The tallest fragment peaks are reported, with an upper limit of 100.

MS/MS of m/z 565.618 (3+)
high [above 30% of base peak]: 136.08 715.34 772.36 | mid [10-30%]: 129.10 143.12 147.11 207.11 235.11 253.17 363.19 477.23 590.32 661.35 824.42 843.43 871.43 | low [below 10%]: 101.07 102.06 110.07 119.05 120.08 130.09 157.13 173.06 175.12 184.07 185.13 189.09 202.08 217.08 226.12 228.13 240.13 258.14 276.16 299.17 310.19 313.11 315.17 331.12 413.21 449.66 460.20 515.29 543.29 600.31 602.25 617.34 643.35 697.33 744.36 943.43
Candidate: (+57.02)-LRSEGDGVYALNSEK
Confidence in the match: 70%
Alternatives: none found
Peak assignments:
| m/z | ion |
|---|---|
| 136.08 | Y immonium |
| 772.36 | b7+ |
| 715.34 | b6+ |
| 661.35 | y6+ |
| 843.43 | a8+ |
| 590.32 | y5+ |
| 143.12 | a1+ |
| 824.42 | y7+ |
| 871.43 | b8+ |
| 207.11 | int(YA-CO) |
| 477.23 | y4+ |
| 363.19 | y3+ |
| 129.10 | y1-H2O+ |
| 235.11 | int(YA) |
| 147.11 | y1+ |
| 130.09 | y1-NH3+ |
| 460.20 | y4-NH3+ |
| 202.08 | int(NS) |
| 157.13 | int(AL-CO) |
| 102.06 | E immonium |
| 543.29 | b4+ |
| 217.08 | int(SE) |
| 276.16 | y2+ |
| 228.13 | int(LN) |
| 258.14 | y2-H2O+ |
| 744.36 | a7+ |
| 185.13 | int(AL) |
| 315.17 | int(LNS) |
| 313.11 | int(NSE-H2O) |
| 184.07 | int(NS-H2O) |
| 331.12 | int(NSE) |
| 299.17 | int(ALN) |
| 515.29 | a4+ |
| 310.19 | b2-NH3+ |
| 189.09 | int(SE-CO) |
| 697.33 | b6-H2O+ |
| 600.31 | b5+ |
| 173.06 | int(GD) |

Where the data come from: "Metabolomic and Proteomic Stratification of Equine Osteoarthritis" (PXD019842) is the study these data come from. Species sampled: Equus caballus. Sample conditions: material: synovial fluid; extract: native (no depletion). Protease: trypsin. Source instrument: Q Exactive.